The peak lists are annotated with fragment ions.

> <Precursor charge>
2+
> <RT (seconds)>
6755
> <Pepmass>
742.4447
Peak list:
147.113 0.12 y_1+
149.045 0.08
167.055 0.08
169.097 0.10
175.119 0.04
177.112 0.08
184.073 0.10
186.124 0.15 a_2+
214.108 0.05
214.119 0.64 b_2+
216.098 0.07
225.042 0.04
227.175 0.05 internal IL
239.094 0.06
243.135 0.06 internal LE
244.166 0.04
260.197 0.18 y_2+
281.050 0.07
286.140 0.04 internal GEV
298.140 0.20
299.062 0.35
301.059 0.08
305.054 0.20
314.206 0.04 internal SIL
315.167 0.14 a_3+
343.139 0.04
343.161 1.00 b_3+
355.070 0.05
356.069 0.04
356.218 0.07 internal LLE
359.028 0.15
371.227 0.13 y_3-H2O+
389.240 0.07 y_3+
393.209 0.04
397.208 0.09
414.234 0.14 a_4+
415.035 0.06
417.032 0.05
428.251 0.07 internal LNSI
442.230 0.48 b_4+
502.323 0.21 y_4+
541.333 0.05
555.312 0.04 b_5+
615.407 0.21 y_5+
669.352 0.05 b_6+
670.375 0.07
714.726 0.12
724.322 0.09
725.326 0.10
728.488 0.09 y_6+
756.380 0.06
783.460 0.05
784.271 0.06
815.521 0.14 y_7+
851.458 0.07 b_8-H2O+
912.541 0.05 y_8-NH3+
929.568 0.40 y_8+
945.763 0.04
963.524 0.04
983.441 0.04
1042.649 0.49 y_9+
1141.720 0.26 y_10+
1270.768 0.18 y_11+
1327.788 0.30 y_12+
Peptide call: [Carbamidomethyl]-VGEVLNSILLELK (prob. 90%)
Modifications: carbamidomethylation on the N-terminus
Explained intensity: 67%
Backbone bonds with an ion: 12 of 12
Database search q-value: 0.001
From protein: Angiotensinogen (Agt, P11859)
Position in protein: 412-424
Residues whose order the peaks leave open: none

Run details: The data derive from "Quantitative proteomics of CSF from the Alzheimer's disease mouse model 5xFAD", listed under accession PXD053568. The biological source of the sample is Mus musculus. Experimental condition: material: cerebrospinal fluid. Digestion enzyme: trypsin. Peptides were fragmented with HCD and the spectra were recorded on Q Exactive HF.